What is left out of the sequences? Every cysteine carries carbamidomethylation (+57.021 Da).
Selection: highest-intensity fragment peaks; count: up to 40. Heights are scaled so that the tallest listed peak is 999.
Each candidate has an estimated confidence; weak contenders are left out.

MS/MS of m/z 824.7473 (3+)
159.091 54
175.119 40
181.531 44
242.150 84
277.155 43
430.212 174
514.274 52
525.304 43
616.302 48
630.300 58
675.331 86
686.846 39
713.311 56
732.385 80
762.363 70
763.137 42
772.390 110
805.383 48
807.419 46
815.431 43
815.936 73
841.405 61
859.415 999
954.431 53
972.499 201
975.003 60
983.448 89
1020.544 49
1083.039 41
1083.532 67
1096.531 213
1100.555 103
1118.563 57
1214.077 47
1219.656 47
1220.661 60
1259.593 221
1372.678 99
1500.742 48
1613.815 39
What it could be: {"FSDNDKLYLYLQLPSGPTTGDK": 0.90}
Molecular formula: C112H170N26O37 | Share of listed intensity explained: 71% | Bond coverage: 8 of 21 | Species: Homo sapiens | Neutral mass: 2471.220 Da | Stretches of unproven order: F1-Y8, G16-K22
Peak identities: [(242.150, "internal LQ"), (277.155, "internal LY"), (430.212, "y9++"), (630.300, "b10++"), (675.331, "y7+"), (686.846, "b11++"), (762.363, "y8+"), (807.419, "b13++"), (841.405, "y9-H2O+"), (859.415, "y9+"), (972.499, "y10+"), (983.448, "b8+"), (1083.532, "y11-NH3+"), (1096.531, "b9+"), (1100.555, "y11+"), (1259.593, "b10+"), (1372.678, "b11+"), (1500.742, "b12+"), (1613.815, "b13+")]

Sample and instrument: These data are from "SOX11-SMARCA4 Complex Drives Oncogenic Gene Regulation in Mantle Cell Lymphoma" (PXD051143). Sample: Homo sapiens. Conditions of this sample: strain: JVM2; material: nuclear protein extract; genotype: BioID2-SOX11 fusion; treatment: doxycycline 0.1 ug/mL and biotin 50 uM; time: 24 h; extract: streptavidin pull-down of biotinylated proteins. Enzyme used for proteolysis: trypsin. These are HCD spectra acquired on Orbitrap Fusion Lumos.